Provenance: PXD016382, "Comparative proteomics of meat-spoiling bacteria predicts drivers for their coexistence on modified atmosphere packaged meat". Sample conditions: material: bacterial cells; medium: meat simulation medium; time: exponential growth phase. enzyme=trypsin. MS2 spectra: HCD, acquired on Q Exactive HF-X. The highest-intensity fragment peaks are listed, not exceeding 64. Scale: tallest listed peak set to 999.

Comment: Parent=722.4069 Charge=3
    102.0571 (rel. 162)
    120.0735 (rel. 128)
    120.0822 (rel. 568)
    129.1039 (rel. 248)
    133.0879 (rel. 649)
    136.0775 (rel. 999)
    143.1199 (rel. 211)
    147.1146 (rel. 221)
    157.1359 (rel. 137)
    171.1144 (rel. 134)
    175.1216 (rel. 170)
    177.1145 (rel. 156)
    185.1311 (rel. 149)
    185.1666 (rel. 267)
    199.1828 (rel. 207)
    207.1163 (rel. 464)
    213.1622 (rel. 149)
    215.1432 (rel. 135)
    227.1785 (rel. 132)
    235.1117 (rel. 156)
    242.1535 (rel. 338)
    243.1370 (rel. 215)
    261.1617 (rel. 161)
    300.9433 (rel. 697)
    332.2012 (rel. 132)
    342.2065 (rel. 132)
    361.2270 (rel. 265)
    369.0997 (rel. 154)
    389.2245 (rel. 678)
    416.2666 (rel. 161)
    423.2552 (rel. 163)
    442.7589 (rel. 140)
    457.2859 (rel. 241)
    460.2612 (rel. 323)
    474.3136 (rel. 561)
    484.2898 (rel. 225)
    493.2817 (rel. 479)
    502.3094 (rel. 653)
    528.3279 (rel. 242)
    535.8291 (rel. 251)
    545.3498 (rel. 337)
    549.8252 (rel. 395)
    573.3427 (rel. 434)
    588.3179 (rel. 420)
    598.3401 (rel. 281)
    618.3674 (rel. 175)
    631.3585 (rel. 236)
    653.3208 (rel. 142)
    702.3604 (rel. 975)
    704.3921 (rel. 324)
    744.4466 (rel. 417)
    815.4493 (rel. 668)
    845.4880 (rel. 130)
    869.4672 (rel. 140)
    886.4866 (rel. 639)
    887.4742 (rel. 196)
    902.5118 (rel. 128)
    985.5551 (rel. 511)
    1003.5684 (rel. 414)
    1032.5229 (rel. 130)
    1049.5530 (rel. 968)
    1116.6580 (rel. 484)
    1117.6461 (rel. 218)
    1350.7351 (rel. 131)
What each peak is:
175.1216: y1
416.2666: y3
588.3179: y5
702.3604: y6
815.4493: y7
886.4866: y8
1049.5530: y9
185.1311: b3^2
484.2898: b4
631.3585: b5
744.4466: b6
845.4880: b7
423.2552: b7^2
902.5118: b8
1003.5684: b9
1116.6580: b10
1350.7351: b12
869.4672: y8-NH3
1032.5229: y9-NH3
442.7589: b8-H2O^2
985.5551: b9-H2O
493.2817: b9-H2O^2
549.8252: b10-H2O^2
185.1666: int. IV-CO
207.1163: int. YA-CO
213.1622: int. IV
215.1432: int. LT
235.1117: int. YA
242.1535: int. IQ
261.1617: int. FL
120.0822: Imm-F
136.0775: Imm-Y
Plausible peptides:
1. RIVDFLTGTIYAINGDIQR 99%
Chemical formula: C97H157N27O29
Monoisotopic mass: 2164.1641 Da
Matched intensity: 56%
Cleavages seen: 14 of 18
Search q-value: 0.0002
From protein: Cell division protein SepF (sepF, A0AAW9K9C4)
Residues: 118-136
Organism: Carnobacterium maltaromaticum
Residues the ladder does not order: R1-V3, G15-D16, I17-Q18